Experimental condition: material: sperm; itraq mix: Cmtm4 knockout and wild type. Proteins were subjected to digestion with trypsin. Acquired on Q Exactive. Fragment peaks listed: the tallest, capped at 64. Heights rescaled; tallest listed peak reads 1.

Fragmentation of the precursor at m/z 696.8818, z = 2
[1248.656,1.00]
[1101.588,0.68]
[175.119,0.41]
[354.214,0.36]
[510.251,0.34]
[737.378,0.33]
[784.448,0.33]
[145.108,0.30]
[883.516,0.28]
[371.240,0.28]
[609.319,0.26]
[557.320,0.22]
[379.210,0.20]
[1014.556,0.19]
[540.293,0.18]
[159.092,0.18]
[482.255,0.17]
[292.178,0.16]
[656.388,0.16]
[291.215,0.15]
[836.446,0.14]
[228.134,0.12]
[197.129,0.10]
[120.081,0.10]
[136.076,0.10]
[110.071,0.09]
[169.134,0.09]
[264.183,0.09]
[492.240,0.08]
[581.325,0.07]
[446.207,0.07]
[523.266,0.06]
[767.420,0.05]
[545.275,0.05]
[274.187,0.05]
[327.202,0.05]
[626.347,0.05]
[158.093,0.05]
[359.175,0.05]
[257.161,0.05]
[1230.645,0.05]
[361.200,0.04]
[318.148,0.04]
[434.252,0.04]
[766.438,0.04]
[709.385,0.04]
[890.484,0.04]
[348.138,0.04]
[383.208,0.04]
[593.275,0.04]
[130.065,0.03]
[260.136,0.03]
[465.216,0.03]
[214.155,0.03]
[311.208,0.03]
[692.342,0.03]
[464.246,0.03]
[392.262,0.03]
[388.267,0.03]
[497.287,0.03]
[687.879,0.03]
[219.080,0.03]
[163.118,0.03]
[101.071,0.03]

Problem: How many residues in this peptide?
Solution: It has 10 residues.

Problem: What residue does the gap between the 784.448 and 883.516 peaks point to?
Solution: The distance between the peaks is 99.068, which fits the residue mass of valine (V), 99.068.

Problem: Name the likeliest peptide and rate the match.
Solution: (itraq4)-FSMVQVWPVR
ID confidence: 0.99
Runners-up: n/a

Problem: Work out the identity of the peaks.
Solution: {"y1+": 175.119, "y2+": 274.187, "y3+": 371.240, "y4+": 557.320, "y5+": 656.388, "y6+": 784.448, "y7+": 883.516, "y8+": 1014.556, "y9+": 1101.588, "b1+": 292.178, "b2+": 379.210, "b3+": 510.251, "b4+": 609.319, "b5+": 737.378, "b6+": 836.446, "y1-NH3+": 158.093, "y2-NH3+": 257.161, "y3-NH3+": 354.214, "y4-NH3+": 540.293, "y6-NH3+": 767.420, "b2-H2O+": 361.200, "b3-H2O+": 492.240, "a1+": 264.183, "a3+": 482.255, "a4+": 581.325, "a5+": 709.385, "precursor-H2O++": 687.879, "int PV-CO": 169.134, "int PV": 197.129, "int SM": 219.080, "int VQ": 228.134, "int SMV": 318.148, "int VQV": 327.202, "int MVQ": 359.175, "int VWP": 383.208, "int SMVQ": 446.207, "imm. Q": 101.071, "imm. F": 120.081, "imm. W": 159.092, "intact tag": 145.108}

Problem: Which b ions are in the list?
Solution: b1, b2, b3, b4, b5 and b6.

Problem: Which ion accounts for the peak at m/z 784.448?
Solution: The signal at m/z 784.448 corresponds to y6+, namely the last 6 residues (QVWPVR), charge 1+.

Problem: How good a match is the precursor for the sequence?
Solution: Theory gives m/z 696.8826; the error is then -1.1 ppm.